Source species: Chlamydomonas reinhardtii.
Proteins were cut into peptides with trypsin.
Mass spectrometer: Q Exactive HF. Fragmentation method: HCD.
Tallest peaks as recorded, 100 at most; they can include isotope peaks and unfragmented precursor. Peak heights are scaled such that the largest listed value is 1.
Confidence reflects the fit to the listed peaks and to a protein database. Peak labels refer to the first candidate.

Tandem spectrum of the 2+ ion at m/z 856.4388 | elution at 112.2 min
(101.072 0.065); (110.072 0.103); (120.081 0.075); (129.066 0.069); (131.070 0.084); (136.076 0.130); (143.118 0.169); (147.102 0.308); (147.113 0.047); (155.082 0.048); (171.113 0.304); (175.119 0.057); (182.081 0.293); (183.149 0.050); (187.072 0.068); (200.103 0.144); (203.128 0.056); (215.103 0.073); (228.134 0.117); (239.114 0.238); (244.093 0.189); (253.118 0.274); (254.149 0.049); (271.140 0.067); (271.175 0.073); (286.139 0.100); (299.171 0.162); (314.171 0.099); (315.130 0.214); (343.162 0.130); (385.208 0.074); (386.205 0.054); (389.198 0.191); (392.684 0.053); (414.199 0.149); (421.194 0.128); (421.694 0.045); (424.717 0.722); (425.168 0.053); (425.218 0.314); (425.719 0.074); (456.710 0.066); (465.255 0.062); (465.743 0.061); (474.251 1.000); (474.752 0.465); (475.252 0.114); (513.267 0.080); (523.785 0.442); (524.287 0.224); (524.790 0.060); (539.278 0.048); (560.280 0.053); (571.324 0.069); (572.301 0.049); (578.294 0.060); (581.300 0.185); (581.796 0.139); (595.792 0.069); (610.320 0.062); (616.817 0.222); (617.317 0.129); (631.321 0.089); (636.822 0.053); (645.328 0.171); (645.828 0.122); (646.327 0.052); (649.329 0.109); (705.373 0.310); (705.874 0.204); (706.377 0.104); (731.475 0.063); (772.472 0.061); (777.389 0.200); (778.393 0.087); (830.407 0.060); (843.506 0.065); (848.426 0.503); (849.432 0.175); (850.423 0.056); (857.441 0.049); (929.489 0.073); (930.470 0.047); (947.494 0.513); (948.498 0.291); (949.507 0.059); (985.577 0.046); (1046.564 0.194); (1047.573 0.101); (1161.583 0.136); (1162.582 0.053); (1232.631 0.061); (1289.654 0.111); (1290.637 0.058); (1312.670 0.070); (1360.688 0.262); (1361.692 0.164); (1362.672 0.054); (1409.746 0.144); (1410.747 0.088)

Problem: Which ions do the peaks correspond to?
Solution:
182.081 y1
253.118 y2
239.114 b2
578.294 b5
649.329 b6
777.389 b7
848.426 b8
424.717 b8++
947.494 b9
474.251 b9++
1046.564 b10
523.785 b10++
1161.583 b11
581.300 b11++
1232.631 b12
616.817 b12++
1289.654 b13
645.328 b13++
1360.688 b14
560.280 b5-H2O
631.321 b6-H2O
929.489 b9-H2O
930.470 b9-NH3
129.066 internal AG
143.118 internal AV-CO
171.113 internal AV
187.072 internal DA
200.103 internal AQ
215.103 internal VD
228.134 internal GAV
244.093 internal DAG
271.140 internal AQA
286.139 internal VDA
299.171 internal QAV
314.171 internal ELA
315.130 internal DAGA
343.162 internal VDAG
385.208 internal AVVD
610.320 internal PELAQA
101.072 Imm-Q
110.072 Imm-H
136.076 Imm-Y
425.218 b8++ iso1
425.719 b8++ iso2
474.752 b9++ iso1
475.252 b9++ iso2
524.287 b10++ iso1
524.790 b10++ iso2
581.796 b11++ iso1
617.317 b12++ iso1
645.828 b13++ iso1
646.327 b13++ iso2
778.393 b7 iso1
849.432 b8 iso1
948.498 b9 iso1
949.507 b9 iso2
1047.573 b10 iso1
1162.582 b11 iso1
1361.692 b14 iso1

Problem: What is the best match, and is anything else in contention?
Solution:
- HTPELAQAVVDAGAVAY | 99%

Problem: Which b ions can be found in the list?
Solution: b2, b5, b6, b7, b8, b9, b10, b11, b12, b13 and b14.

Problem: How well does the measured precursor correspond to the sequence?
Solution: The computed m/z is 856.4361; the error is therefore +3.1 ppm.